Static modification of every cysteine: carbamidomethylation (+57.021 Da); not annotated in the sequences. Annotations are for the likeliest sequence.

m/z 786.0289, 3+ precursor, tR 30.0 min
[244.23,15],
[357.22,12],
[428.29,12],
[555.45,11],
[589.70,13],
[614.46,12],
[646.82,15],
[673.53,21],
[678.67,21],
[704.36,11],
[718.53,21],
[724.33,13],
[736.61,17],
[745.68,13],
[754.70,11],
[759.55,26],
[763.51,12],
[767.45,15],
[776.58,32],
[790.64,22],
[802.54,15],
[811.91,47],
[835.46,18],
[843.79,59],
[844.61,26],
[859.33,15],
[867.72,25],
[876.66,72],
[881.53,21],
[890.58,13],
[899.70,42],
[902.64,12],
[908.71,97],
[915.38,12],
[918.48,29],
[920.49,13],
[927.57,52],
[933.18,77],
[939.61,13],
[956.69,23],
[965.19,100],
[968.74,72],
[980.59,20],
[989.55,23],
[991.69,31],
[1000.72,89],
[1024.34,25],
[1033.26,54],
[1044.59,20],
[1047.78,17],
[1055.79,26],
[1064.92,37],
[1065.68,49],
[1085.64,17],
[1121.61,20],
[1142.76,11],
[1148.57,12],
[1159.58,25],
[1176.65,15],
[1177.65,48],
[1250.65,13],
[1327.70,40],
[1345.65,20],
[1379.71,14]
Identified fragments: 965.19 [y16++], 908.71 [y15++], 1000.72 [y17++], 843.79 [y14++], 1064.92 [y18++], 678.67 [y11++], 736.61 [y12++], 767.45 [b8-NH3+], 428.29 [b5+], 614.46 [y10++], 357.22 [b4+]
Peptide: AGVEALENTDESVTEM(ox)RDAFR (strong, 90%)
Modifications: oxidation on M16 | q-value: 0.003 | Order taken from the database: A1-V3, N8-T9, S12-R21

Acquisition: Experimental condition: run type: fraction series; organism: Candidatus Nanohaloarchaeum antarcticus with Halorubrum lacusprofundi (enrichment co-culture); material: cells (whole cell protein extract); extract: SDS-PAGE gel slice, in-gel trypsin digest; fraction: gel slice below 52 kDa. Protease: trypsin. Mass spectrometer: Orbitrap Fusion Lumos. Fragments were measured at unit resolution, so match them within 0.5 m/z.